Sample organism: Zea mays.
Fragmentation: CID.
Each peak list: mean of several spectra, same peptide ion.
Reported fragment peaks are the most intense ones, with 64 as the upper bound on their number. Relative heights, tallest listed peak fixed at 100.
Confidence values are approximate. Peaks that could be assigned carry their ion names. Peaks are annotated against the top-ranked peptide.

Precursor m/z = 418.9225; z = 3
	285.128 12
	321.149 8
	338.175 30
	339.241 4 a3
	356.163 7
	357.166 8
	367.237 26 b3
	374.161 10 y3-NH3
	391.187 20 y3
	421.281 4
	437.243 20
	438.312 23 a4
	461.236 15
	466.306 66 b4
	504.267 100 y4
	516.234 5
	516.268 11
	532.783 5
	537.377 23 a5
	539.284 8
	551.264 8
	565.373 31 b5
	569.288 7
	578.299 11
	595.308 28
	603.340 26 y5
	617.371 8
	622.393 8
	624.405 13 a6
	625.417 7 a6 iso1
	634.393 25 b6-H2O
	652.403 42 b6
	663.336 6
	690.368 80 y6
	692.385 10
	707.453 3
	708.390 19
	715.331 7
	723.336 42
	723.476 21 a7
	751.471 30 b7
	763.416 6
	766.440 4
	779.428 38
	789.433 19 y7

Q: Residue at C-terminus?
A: R = arginine.

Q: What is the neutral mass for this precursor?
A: Mass (neutral) 1253.746 Da, computed as (m/z − 1.00728) × 3.

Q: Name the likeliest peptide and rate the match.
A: RPIVVSVLSER
Posterior probability: 0.99
Competing matches: n/a

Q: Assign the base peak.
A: m/z 504.267, ion y4, the last 4 residues (LSER), charge 1+.

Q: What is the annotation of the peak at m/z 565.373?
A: The peak at m/z 565.373 comes from b5, that is, the first 5 residues (RPIVV), charge 1+.